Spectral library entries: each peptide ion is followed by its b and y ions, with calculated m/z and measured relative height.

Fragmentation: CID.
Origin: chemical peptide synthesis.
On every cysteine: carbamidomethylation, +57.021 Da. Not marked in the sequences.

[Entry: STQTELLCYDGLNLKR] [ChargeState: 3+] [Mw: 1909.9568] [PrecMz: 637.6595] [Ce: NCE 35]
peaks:
861.946|100 = y14++ / 797.917|71 = y13++ / 626.329|53 = y10++ / 682.871|30 = y11++ /
747.393|23 = y12++ / 547.236|9 = b5+ / 350.727|7 = y6++ / 530.341|6 = y4+ /
418.193|4 = b4+ / 933.435|3 = b8+ / 189.087|3 = b2+ / 700.446|2 = y6+ /
317.146|2 = b3+ / 815.473|2 = y7+ / 773.404|2 = b7+ / 660.320|2 = b6+ /
868.930|2 = b15++ / 1096.498|1 = b9+ / 912.470|1 = y15++ / 643.425|1 = y5+ /
265.674|1 = y4++ / 1138.567|1 = y9+ / 978.537|1 = y8+ / 1211.525|1 = b10+ /
303.214|1 = y2+ / 322.216|1 = y5++ / 1251.651|1 = y10+

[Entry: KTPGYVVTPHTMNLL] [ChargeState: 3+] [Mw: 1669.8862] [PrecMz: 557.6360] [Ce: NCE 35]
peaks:
770.403|100 = b14++ / 713.861|14 = b13++ / 423.740|6 = b8++ / 825.429|4 = y7+ /
373.216|4 = b7++ / 646.356|4 = b6+ / 463.742|3 = y8++ / 513.276|2 = y9++ /
745.424|2 = b7+ / 656.840|2 = b12++ / 926.476|2 = y8+ / 547.287|2 = b5+ /
323.682|1 = b6++ / 721.379|1 = y13++ / 359.229|1 = y3+ / 384.224|1 = b4+ /
245.186|1 = y2+ / 490.269|1 = y4+ / 230.150|1 = b2+ / 846.472|1 = b8+ /
413.218|1 = y7++ / 472.266|1 = b9++ / 591.317|1 = y5+ / 591.319|1 = b11++ /
728.376|1 = y6+ / 1025.545|1 = y9+ / 364.692|1 = y6++ / 274.147|1 = b5++ /
644.342|1 = y11++ / 327.203|1 = b3+

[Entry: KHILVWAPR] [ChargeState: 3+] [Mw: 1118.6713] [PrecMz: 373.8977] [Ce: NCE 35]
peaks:
529.288|100 = y4+ / 296.202|78 = b5++ / 265.148|57 = y4++ / 343.209|55 = y3+ /
591.398|34 = b5+ / 272.172|31 = y2+ / 492.329|29 = b4+ / 389.242|29 = b6++ /
314.682|26 = y5++ / 424.761|21 = b7++ / 628.357|11 = y5+ / 246.668|11 = b4++ /
379.245|8 = b3+ / 266.161|4 = b2+ / 496.295|3 = y8++ / 172.108|3 = y3++ /
175.119|2 = y1+ / 777.477|2 = b6+ / 427.766|2 = y7++ / 136.589|1 = y2++ /
473.287|1 = b8++ / 741.441|1 = y6+ / 848.514|1 = b7+ / 133.584|1 = b2++ /
190.126|1 = b3++

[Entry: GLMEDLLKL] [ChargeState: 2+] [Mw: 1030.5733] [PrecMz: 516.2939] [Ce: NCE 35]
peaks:
450.747|100 = b8++ / 772.391|96 = b7+ / 900.486|73 = b8+ / 431.196|31 = b4+ /
431.241|31 = y7++ / 260.197|28 = y2+ / 861.475|22 = y7+ / 730.435|21 = y6+ /
659.307|10 = b6+ / 373.281|6 = y3+ / 171.113|5 = b2+ / 601.392|5 = y5+ /
302.153|4 = b3+ / 546.223|4 = b5+ / 365.721|4 = y6++ / 486.365|2 = y4+ /
487.783|2 = y8++ / 301.200|1 = y5++

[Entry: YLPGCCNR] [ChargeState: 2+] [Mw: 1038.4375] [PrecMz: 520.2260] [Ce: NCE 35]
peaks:
382.152|100 = y6++ / 763.297|32 = y6+ / 277.155|9 = b2+ / 666.245|2 = y5+ /
374.207|1 = b3+ / 609.223|1 = y4+ / 438.694|1 = y7++ / 449.193|1 = y3+ /
591.260|1 = b5+ / 431.229|1 = b4+ / 175.119|1 = y1+ / 865.333|1 = b7+ /
305.115|1 = y4++ / 289.162|1 = y2+ / 751.290|1 = b6+ / 876.381|1 = y7+ /
333.626|1 = y5++

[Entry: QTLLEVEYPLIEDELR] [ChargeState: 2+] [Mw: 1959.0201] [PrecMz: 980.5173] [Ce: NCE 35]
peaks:
1147.599|100 = y9+ / 1276.642|85 = y10+ / 1375.710|45 = y11+ / 661.315|30 = y5+ /
813.435|26 = b7+ / 1504.753|26 = y12+ / 684.393|15 = b6+ / 532.273|11 = y4+ /
1299.719|11 = b11+ / 585.324|11 = b5+ / 774.399|9 = y6+ / 1617.837|8 = y13+ /
417.246|8 = y3+ / 887.483|7 = y7+ / 456.282|5 = b4+ / 984.536|5 = y8+ /
865.964|4 = y14++ / 288.203|4 = y2+ / 1428.762|3 = b12+ / 343.198|3 = b3+ /
1186.635|3 = b10+ / 916.488|3 = y15++ / 1730.921|2 = y14+ / 1672.832|2 = b14+ /
1785.916|2 = b15+ / 809.422|2 = y13++ / 1073.551|1 = b9+ / 1543.789|1 = b13+ /
752.880|1 = y12++ / 574.303|1 = y9++ / 688.359|1 = y11++